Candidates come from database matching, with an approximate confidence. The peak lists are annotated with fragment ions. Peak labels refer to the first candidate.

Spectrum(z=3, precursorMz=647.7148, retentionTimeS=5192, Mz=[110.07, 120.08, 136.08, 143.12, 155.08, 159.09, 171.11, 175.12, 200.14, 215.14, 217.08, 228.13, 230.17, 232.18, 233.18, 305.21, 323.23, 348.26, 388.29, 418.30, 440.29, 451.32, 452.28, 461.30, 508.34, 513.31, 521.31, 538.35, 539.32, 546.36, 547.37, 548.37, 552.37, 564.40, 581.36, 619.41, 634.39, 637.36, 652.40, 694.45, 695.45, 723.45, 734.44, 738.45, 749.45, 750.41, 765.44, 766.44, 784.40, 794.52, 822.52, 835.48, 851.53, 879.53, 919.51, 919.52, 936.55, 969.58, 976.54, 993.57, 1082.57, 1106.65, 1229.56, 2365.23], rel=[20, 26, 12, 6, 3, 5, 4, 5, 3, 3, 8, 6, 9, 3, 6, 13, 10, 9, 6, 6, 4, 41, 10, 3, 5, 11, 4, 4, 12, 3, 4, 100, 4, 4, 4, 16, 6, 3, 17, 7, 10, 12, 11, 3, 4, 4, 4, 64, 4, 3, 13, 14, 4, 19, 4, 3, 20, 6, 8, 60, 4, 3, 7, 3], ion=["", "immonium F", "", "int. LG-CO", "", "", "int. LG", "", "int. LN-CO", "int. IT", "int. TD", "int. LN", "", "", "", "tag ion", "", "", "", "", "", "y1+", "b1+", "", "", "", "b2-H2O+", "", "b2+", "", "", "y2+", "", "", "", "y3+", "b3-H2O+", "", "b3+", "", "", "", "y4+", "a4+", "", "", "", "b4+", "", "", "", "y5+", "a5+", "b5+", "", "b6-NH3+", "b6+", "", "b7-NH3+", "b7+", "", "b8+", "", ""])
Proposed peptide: [TMTpro]-FSLNLGGITDAPK[TMTpro] (prob. 99%)
Modified residues: a TMTpro tag on the N-terminus and a TMTpro tag on K13
Share of listed intensity explained: 68%
Cleavages seen: 12 of 12
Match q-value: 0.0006
Neutral mass: 1940.123 Da

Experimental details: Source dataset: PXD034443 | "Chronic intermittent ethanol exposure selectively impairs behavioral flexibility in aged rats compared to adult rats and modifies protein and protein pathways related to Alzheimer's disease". The origin of the sample is Rattus norvegicus. Conditions of this sample: material: hippocampus; time: aged (70 weeks old at start); tmt mix: ethanol gavage and water gavage rats; fraction: 19. The sample was digested using trypsin. What were the spectra measured on? Q Exactive HF.